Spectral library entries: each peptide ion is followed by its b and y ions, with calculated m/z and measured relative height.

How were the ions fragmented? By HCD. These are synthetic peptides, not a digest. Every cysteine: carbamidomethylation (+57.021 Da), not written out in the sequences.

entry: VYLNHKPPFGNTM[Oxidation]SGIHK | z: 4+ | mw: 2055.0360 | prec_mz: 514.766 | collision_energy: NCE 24
MZ, intensity [%], Ion
598.6420, 100, y(16)(3+)
652.9965, 62, y(17)(3+)
541.3093, 46, y(5)
263.1390, 38, b(2)
651.3190, 38, y(12)(2+)
434.5484, 31, y(12)(3+)
560.9473, 23, y(15)(3+)
684.8566, 23, b(12)(2+)
395.1998, 15, y(7)(2+)
522.9330, 15, y(14)(3+)
577.3113, 15, b(10)(2+)
602.7926, 15, y(11)(2+)
634.3328, 15, b(11)(2+)
755.4199, 15, b(6)
147.1128, 8, y(1)
284.1717, 8, y(2)
454.2773, 8, y(4)
637.3174, 8, b(17)(3+)

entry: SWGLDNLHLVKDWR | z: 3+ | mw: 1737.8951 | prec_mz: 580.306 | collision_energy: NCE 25
MZ, intensity [%], Ion
733.3992, 100, y(12)(2+)
274.1186, 21, b(2)
361.1983, 16, y(2)
648.3464, 8, y(10)(2+)
704.8884, 6, y(11)(2+)
331.1401, 3, b(3)
590.8329, 3, y(9)(2+)
689.8593, 3, b(12)(2+)
604.3202, 1, y(4)
703.3886, 1, y(5)
816.4727, 1, y(6)

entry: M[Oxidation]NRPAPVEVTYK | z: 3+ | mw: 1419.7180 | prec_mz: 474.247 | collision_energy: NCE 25
MZ, intensity [%], Ion
586.2766, 100, b(5)
418.2316, 99, y(7)(2+)
639.3348, 76, y(5)
293.6419, 70, b(5)(2+)
342.1683, 40, b(6)(2+)
835.4560, 40, y(7)
510.2922, 32, y(4)
738.4033, 30, y(6)
411.2238, 23, y(3)
418.1867, 19, b(3)
310.1761, 15, y(2)
637.3486, 14, y(11)(2+)
391.7025, 11, b(7)(2+)
456.2238, 11, b(8)(2+)
147.1128, 9, y(1)
580.3271, 8, y(10)(2+)
258.1234, 7, b(4)(2+)
782.3978, 7, b(7)
209.5970, 5, b(3)(2+)
911.4404, 4, b(8)
255.6497, 3, y(4)(2+)
502.2766, 3, y(9)(2+)
262.0856, 2, b(2)
505.7580, 2, b(9)(2+)
906.4931, 2, y(8)
320.1711, 1, y(5)(2+)
556.2819, 1, b(10)(2+)

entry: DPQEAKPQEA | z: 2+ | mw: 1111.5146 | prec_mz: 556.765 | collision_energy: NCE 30
MZ, intensity [%], Ion
499.2511, 100, y(9)(2+)
444.2089, 92, y(4)
772.3835, 79, y(7)
643.3409, 72, y(6)
213.0870, 51, b(2)
470.1881, 42, b(4)
900.4421, 39, y(8)
572.3038, 37, y(5)
341.1456, 36, b(3)
541.2253, 30, b(5)
766.3730, 18, b(7)
512.2407, 16, b(9)(2+)
894.4316, 9, b(8)
450.7247, 7, y(8)(2+)

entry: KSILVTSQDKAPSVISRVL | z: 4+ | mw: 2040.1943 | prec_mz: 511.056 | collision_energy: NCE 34
MZ, intensity [%], Ion
474.3035, 100, y(4)
587.3875, 72, y(5)
541.3708, 24, b(5)
132.1019, 22, y(1)
442.3024, 18, b(4)
586.3377, 16, b(11)(2+)
294.1974, 13, y(5)(2+)
870.5407, 12, y(8)
678.3801, 11, b(13)(2+)
700.3988, 8, y(13)(2+)
686.4559, 7, y(6)
727.9143, 7, b(14)(2+)
329.2183, 6, b(3)
216.1343, 5, b(2)
387.2714, 5, y(3)
642.4185, 5, b(6)
656.8828, 5, y(12)(2+)
750.9227, 5, y(14)(2+)
592.8535, 4, y(11)(2+)
773.4880, 4, y(7)
231.1703, 3, y(2)
357.2291, 3, y(10)(3+)
435.7740, 3, y(8)(2+)
604.3510, 3, b(17)(3+)
634.8641, 3, b(12)(2+)
941.5778, 3, y(9)
467.2683, 2, y(13)(3+)
552.3173, 2, b(16)(3+)
729.4505, 2, b(7)
972.5360, 2, b(9)
1171.6681, 2, b(11)
857.5091, 1, b(8)